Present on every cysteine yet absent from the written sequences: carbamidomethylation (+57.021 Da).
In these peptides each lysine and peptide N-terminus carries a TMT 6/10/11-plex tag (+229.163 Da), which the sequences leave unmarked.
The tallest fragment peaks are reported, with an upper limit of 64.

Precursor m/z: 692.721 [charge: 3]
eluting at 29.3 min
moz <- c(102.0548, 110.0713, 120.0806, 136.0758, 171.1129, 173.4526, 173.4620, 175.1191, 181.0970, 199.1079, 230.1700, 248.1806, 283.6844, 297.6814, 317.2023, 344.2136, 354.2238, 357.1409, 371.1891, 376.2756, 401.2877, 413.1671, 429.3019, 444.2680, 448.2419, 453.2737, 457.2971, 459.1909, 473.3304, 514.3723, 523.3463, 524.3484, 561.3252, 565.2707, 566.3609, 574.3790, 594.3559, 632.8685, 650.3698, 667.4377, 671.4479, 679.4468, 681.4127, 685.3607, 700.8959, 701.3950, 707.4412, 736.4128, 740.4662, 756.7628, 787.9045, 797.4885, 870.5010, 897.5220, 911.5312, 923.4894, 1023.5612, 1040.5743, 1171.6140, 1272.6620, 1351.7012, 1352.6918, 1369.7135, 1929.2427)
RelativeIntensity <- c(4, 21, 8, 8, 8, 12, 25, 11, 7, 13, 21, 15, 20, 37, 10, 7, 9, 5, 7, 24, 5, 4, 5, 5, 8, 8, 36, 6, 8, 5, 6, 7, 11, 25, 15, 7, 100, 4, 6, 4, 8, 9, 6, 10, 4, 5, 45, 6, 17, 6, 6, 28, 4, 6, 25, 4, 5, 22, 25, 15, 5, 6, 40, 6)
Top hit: NLHIPTMENGPELILR
Estimated probability: 99%
Other possibilities: none found
Elemental formula: C89[13C]4H155N24[15N]O26S
Bonds covered: 13 of 15
Protein match: Branched-chain-amino-acid aminotransferase, mitochondrial (BCAT2, O15382)
Protein positions: 356-371
Protein's organism: Homo sapiens
Measured neutral mass: 2075.141 Da
Order not shown by the fragments: P11-E12
Peak annotations:
175.1191 y1
401.2877 y3
514.3723 y4
740.4662 y6
797.4885 y7
911.5312 y8
1040.5743 y9
1171.6140 y10
1272.6620 y11
1369.7135 y12
685.3607 y12^2
344.2136 b1
457.2971 b2
594.3559 b3
297.6814 b3^2
707.4412 b4
354.2238 b4^2
453.2737 b6^2
1351.7012 y12-H2O
1352.6918 y12-NH3
444.2680 b6-H2O^2
429.3019 a2
566.3609 a3
679.4468 a4
171.1129 PT-CO internal
181.0970 PT-H2O internal
199.1079 PT internal
459.1909 PTME internal
102.0548 imm(E)
110.0713 imm(H)
230.1700 tag ion

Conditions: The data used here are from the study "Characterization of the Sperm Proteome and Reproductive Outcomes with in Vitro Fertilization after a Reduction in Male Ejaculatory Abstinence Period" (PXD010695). Source species: Homo sapiens. The sample: material: sperm from semen; clinical group: normal. The enzyme used for digestion was trypsin. Spectra were acquired by HCD fragmentation; the instrument was Orbitrap Fusion.